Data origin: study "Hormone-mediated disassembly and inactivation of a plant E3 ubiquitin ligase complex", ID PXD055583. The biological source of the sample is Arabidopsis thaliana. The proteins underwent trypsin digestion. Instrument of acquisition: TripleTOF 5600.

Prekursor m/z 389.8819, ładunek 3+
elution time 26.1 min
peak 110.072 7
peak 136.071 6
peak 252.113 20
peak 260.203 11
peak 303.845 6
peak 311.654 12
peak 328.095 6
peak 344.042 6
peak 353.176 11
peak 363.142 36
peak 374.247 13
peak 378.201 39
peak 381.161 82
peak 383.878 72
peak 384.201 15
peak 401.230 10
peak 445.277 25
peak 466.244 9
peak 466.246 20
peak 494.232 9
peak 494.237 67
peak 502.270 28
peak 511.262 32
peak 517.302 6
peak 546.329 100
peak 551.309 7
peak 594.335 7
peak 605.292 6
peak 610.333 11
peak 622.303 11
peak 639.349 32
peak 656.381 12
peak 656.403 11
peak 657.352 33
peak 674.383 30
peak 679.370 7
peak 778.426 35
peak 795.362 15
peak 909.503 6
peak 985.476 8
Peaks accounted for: 260.203 = y2, 374.247 = y3, 445.277 = y4, 546.329 = y5, 674.383 = y6, 252.113 = b2, 381.161 = b3, 494.237 = b4, 622.303 = b5, 311.654 = b5²⁺, 511.262 = b9²⁺, 656.381 = y6-H2O, 657.352 = y6-NH3, 363.142 = b3-H2O, 353.176 = b6-H2O²⁺, 466.246 = a4, 383.878 = precursor-H2O³⁺, 384.201 = precursor-NH3³⁺, 110.072 = imm(H)
Putative peptide: HNEIQTANIK
ID confidence: very high
Other possibilities: -
Modified residues: none | Precursor mass error: +16.7 ppm | Bonds covered: 8 of 9